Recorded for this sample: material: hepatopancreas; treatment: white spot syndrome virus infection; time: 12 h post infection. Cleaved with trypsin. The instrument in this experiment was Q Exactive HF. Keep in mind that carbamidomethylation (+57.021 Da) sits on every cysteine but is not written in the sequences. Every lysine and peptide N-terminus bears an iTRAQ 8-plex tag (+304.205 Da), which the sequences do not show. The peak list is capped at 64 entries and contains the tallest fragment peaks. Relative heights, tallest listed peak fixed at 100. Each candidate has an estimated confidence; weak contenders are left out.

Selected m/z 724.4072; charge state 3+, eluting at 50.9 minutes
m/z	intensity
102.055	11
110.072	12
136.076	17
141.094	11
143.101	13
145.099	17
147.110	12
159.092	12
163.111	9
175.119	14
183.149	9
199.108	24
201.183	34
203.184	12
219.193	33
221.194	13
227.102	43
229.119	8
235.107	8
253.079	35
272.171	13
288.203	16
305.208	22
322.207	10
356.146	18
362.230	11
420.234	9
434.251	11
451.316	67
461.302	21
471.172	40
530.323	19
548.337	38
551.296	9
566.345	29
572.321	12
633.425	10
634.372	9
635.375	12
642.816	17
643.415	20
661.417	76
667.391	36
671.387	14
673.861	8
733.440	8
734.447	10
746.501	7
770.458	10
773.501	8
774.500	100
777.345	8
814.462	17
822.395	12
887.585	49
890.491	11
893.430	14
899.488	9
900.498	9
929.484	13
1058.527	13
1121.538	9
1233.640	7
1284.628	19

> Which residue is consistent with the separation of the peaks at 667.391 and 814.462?
Between the peaks lies a gap of 147.071, matching phenylalanine (F), for which the residue mass is 147.068.

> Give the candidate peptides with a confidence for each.
1) GVSILLPEEDFTDK (secure)

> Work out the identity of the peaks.
102.055 E immonium | 199.108 internal-PE-CO | 227.102 internal-PE | 356.146 internal-PEE | 362.230 b1 | 451.316 y1 | 461.302 b2 | 471.172 internal-PEED | 530.323 b3-H2O | 548.337 b3 | 566.345 y2 | 633.425 a4 | 642.816 y8²⁺ | 643.415 b4-H2O | 661.417 b4 | 667.391 y3 | 746.501 a5 | 774.500 b5 | 814.462 y4 | 887.585 b6 | 929.484 y5 | 1058.527 y6 | 1284.628 y8

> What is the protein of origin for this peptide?
Rhodanese-like domain-containing protein (C7M84_005256, A0A423TIB2), residues 82 to 95.

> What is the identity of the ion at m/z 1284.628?
At m/z 1284.628: y8, corresponding to the last 8 residues (PEEDFTDK), charge 1+.

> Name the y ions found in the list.
y1, y2, y3, y4, y5, y6 and y8.

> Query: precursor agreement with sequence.
Computed m/z 724.4067, giving +0.7 ppm error.